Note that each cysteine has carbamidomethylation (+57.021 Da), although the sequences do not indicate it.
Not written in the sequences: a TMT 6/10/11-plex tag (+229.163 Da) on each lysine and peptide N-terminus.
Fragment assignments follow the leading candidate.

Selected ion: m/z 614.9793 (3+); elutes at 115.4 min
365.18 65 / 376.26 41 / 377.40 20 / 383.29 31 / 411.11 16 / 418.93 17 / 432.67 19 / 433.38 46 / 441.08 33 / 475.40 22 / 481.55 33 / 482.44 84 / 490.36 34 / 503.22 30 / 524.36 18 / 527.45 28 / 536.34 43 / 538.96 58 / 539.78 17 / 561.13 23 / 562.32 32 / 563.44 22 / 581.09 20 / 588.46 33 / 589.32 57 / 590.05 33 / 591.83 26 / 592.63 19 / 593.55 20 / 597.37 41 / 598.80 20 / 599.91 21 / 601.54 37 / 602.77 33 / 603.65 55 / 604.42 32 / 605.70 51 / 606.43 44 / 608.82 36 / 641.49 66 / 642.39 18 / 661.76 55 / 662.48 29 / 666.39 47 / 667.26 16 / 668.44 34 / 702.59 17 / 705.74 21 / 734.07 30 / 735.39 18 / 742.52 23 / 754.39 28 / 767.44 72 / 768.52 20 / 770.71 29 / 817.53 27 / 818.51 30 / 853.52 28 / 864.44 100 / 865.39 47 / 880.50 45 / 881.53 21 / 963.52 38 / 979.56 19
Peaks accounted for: y7(2+) (441.08) | b6(2+) (482.44) | y8(2+) (490.36) | y4 (503.22) | b7(2+) (538.96) | y10(2+) (588.46) | b8(2+) (589.32) | y5 (666.39) | y5 13C (667.26) | b3 (668.44) | y6 (767.44) | y6 13C (768.52) | b11(2+) (770.71) | b5 (864.44) | b5 13C (865.39) | y7 (880.50) | y7 13C (881.53) | b6 (963.52) | y8 (979.56)
Shortlist:
  YCDPVVLTYQAER	high
Modifications: only the fixed ones
Monoisotopic mass: 1841.9185 Da
Cleavages seen: 7 of 12
Protein match: CCR4-NOT transcription complex subunit 1 (CNOT1, A5YKK6)

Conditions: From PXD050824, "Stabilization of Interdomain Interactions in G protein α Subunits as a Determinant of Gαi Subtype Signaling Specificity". The sample was prepared from Homo sapiens. Digest: trypsin. Instrument: Orbitrap Fusion (fragmentation by CID). Low-resolution MS/MS; allow 0.5 m/z on fragment masses.